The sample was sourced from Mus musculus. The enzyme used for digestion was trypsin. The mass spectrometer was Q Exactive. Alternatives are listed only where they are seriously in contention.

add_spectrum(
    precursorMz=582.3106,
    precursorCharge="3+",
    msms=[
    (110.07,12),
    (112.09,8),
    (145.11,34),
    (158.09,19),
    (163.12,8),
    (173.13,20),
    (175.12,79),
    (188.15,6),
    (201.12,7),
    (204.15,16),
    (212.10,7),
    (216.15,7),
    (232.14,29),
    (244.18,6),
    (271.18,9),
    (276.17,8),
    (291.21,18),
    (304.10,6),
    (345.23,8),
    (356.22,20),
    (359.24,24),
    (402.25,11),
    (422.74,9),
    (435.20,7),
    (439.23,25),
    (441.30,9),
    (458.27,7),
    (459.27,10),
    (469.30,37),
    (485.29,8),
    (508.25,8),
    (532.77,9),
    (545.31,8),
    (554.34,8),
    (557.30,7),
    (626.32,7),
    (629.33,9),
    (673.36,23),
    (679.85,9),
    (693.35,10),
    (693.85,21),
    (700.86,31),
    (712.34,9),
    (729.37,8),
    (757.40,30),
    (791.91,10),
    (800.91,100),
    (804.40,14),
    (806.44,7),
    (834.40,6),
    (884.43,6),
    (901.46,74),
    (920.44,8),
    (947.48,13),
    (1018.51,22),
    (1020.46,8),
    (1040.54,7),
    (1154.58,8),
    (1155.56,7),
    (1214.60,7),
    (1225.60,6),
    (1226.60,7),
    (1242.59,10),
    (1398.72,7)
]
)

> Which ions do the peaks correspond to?
mz,ion
112.09,imm(R-NH3)
145.11,tag ion
158.09,y1-NH3
175.12,y1
204.15,a1
232.14,b1
271.18,y2-NH3
345.23,b2
359.24,y3
402.25,b3
422.74,b7++
485.29,b4-H2O
545.31,y5
629.33,b12++
673.36,y7
693.85,b13++
700.86,y14++
729.37,b14++
757.40,y15++
804.40,y8
884.43,y9-NH3
901.46,y9
1040.54,y10-NH3
1154.58,y11-NH3
1225.60,y12-NH3
1226.60,y12-NH3 iso1

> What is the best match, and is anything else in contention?
[iTRAQ4plex]-SIGTANRPMGAGEALR
Confidence in the match: confident, 99%

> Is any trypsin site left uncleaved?
None present.

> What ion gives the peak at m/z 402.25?
m/z 402.25 is b3: the first 3 residues (SIG), charge 1+.

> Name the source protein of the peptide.
Interleukin enhancer-binding factor 3 (Ilf3, Q9Z1X4), residues 258 to 273.